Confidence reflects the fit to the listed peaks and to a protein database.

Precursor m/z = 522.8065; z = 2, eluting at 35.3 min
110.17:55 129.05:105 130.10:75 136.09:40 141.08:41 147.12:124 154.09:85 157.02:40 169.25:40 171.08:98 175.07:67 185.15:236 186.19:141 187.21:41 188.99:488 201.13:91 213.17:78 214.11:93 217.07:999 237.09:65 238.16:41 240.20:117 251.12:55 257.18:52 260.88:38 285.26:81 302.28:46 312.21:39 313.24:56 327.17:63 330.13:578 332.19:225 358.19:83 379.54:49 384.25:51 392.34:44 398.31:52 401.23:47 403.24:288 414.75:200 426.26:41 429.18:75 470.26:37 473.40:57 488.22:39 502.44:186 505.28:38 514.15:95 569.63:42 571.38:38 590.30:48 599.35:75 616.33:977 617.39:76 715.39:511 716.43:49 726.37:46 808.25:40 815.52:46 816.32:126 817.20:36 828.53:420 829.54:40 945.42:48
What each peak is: 147.12 y1 +K; 332.19 y2 +K[Carbamidomethyl]; 403.24 y3 +A; 502.44 y4 +V; 616.33 y5 +N; 715.39 y6 +V; 358.19 y6^2; 828.53 y7 +L; 414.75 y7^2; 217.07 b2 +SE; 330.13 b3 +L; 429.18 b4 +V; 129.05 y1-H2O; 599.35 y5-NH3; 312.21 b3-H2O; 188.99 a2; 302.28 a3; 401.23 a4; 617.39 y5 isotope; 716.43 y6 isotope; 829.54 y7 isotope
Sequence: SELVNVAK[Carbamidomethyl]K
Reliability: 90%
Other contenders: nothing close
PTMs: carbamidomethylation on K8 | Precursor mass error: +0.9 ppm | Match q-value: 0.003 | Observed mass: 1043.598 Da | Residues whose order the peaks leave open: S1-E2

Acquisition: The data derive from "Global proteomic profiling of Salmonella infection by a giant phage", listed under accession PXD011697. The biological source of the sample is Salmonella phage SPN3US. enzyme=trypsin. The measurements were made on Orbitrap Fusion Lumos. MS2 resolution: low (0.5 m/z tolerance).